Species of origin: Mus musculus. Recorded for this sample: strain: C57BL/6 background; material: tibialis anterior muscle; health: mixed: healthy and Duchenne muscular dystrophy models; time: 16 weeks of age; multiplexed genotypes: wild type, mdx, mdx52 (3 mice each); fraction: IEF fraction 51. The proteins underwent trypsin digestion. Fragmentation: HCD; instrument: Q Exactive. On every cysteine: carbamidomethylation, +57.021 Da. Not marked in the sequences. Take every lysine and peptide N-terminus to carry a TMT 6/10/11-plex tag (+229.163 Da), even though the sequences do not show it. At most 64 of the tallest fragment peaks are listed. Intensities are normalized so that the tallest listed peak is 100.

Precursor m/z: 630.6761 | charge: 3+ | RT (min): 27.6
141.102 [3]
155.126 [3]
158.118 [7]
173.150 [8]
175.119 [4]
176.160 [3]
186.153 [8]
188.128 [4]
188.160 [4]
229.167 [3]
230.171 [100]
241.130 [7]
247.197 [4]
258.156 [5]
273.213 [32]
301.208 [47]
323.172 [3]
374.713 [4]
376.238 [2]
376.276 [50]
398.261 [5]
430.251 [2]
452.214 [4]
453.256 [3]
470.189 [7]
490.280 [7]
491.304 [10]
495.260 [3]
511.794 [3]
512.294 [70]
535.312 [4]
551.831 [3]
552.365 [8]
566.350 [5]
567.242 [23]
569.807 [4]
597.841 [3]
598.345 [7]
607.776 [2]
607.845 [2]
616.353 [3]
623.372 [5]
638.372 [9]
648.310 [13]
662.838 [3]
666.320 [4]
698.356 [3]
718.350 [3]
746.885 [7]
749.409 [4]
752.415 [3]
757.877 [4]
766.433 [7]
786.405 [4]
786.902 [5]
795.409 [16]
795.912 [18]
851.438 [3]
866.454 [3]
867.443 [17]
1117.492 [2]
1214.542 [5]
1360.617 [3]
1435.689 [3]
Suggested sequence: APPAGEDTRQFDK (confidence 0.99)
PTMs: only the fixed ones | Monoisotopic mass: 1889.0049 Da | Error: +0.8 ppm | Explained intensity: 76% | Cleavages seen: 11 of 12 | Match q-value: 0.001 | Protein match: Tripartite motif-containing protein 72 (Trim72, Q1XH17)
Annotated peaks:
230.171: tag ion
258.156: int. TR
273.213: a1
301.208: b1
323.172: int. PPAG
374.713: y4-H2O++
376.276: y1
398.261: b2
452.214: int. PPAGE
453.256: y5-NH3++
470.189: int. PAGED
491.304: y2
512.294: y6++
566.350: b4
567.242: int. PPAGED
569.807: y7++
623.372: b5
638.372: y3
662.838: y9++
698.356: y10++
746.885: y11++
749.409: y4-NH3
752.415: b6
757.877: b12++
766.433: y4
786.405: y12-H2O++
786.902: y12-NH3++
795.409: y12++
795.912: y12++ iso1
867.443: b7